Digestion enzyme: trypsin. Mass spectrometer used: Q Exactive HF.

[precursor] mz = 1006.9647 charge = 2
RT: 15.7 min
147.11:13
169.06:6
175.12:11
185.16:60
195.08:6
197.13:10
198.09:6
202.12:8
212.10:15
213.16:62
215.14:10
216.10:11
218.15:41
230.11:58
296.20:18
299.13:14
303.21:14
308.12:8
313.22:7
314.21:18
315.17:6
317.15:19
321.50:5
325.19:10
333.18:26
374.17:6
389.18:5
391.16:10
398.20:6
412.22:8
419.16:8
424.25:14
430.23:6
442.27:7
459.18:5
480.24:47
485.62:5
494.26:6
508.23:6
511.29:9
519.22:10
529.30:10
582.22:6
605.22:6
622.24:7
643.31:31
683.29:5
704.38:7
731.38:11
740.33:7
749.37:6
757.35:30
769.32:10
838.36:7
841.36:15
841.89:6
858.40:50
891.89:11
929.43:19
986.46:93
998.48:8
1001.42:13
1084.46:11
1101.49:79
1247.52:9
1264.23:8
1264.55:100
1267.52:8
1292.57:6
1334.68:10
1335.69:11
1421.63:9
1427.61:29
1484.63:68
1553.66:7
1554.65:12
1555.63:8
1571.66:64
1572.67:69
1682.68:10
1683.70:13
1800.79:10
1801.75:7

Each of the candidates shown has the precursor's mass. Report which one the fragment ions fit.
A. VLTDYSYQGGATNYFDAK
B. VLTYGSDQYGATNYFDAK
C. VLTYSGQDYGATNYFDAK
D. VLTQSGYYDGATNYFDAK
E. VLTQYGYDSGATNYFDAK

The answer is VLTQSGYYDGATNYFDAK, option D. In terms of matched b and y ions, the counts are 13 for A, 13 for B, 14 for C, 18 for D and 14 for E.

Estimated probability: 99%
Fragment matches: {"147.11": "y1", "185.16": "a2", "197.13": "internal-LT-H2O", "198.09": "internal-QS-H2O", "202.12": "internal-TQ-CO", "212.10": "internal-TQ-H2O", "213.16": "b2", "215.14": "internal-LT", "216.10": "internal-QS", "218.15": "y2", "230.11": "internal-TQ", "296.20": "b3-H2O", "299.13": "internal-TQS-H2O", "308.12": "internal-SGY", "314.21": "b3", "315.17": "y3-H2O", "317.15": "internal-TQS", "333.18": "y3", "374.17": "internal-TQSG", "424.25": "b4-H2O", "430.23": "internal-LTQS", "442.27": "b4", "480.24": "y4", "511.29": "b5-H2O", "529.30": "b5", "643.31": "y5", "731.38": "b7-H2O", "740.33": "y6-NH3", "757.35": "y6", "841.36": "y7-NH3", "858.40": "y7", "891.89": "y16-H2O++", "929.43": "y8", "986.46": "y9", "1084.46": "y10-NH3", "1101.49": "y10", "1247.52": "y11-NH3", "1264.55": "y11", "1427.61": "y12", "1484.63": "y13", "1553.66": "y14-H2O", "1554.65": "y14-NH3", "1571.66": "y14", "1572.67": "y14 isotope"}